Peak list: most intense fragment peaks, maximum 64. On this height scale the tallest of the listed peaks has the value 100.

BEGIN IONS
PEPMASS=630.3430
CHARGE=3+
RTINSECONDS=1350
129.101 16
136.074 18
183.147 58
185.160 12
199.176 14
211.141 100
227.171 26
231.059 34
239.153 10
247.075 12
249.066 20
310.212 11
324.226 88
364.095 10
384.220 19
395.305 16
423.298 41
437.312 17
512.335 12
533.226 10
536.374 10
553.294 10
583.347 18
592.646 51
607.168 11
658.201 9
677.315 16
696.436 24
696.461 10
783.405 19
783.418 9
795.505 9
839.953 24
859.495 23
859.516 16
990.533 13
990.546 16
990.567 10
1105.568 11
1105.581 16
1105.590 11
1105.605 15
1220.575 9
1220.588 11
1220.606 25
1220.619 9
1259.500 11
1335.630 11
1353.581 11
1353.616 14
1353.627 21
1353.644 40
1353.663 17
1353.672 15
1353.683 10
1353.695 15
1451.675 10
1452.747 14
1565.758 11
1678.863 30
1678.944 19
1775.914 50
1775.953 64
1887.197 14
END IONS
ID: LPILVPSAKKAIYMDDD - firm, 99%
Mods: none | Elemental formula: C86H141N19O26S | Error: +3.0 ppm | Share of listed intensity explained: 56% | Backbone bonds with an ion: 8 of 16 | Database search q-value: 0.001 | Protein: Glycosyltransferase 8 domain-containing protein 1 (GLT8D1, Q68CQ7) | Species: Homo sapiens
Identified fragments: 249.066 -> y2, 364.095 -> y3, 658.201 -> y5, 1353.627 -> y12, 677.315 -> y12++, 1565.758 -> y14, 783.405 -> y14++, 1678.863 -> y15, 839.953 -> y15++, 1775.914 -> y16, 592.646 -> y16+++, 211.141 -> b2, 324.226 -> b3, 437.312 -> b4, 536.374 -> b5, 231.059 -> y2-H2O, 1335.630 -> y12-H2O, 183.147 -> a2, 199.176 -> int. IL-CO, 227.171 -> int. IL, 247.075 -> int. MD, 310.212 -> int. LVP, 384.220 -> int. PSAK, 423.298 -> int. PILV, 583.347 -> int. PSAKKA, 136.074 -> immonium Y

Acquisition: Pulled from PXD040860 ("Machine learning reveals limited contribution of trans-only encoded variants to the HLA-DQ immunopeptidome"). Sampled organism(s): Homo sapiens. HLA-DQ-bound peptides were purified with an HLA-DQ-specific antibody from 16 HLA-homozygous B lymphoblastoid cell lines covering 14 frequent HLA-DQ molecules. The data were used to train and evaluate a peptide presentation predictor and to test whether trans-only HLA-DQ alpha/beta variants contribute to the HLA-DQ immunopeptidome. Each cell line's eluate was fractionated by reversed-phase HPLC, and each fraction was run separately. The sample: run type: fraction series; strain: IHW09060; material: HLA-homozygous B lymphoblastoid cells; medium: RPMI with 15% fetal bovine serum and sodium pyruvate; extract: HLA-DQ-bound peptides (SPVL3 antibody affinity eluate); fraction: RP-HPLC fraction 22. Measurement was carried out with no protease digestion. Instrument: TripleTOF 5600.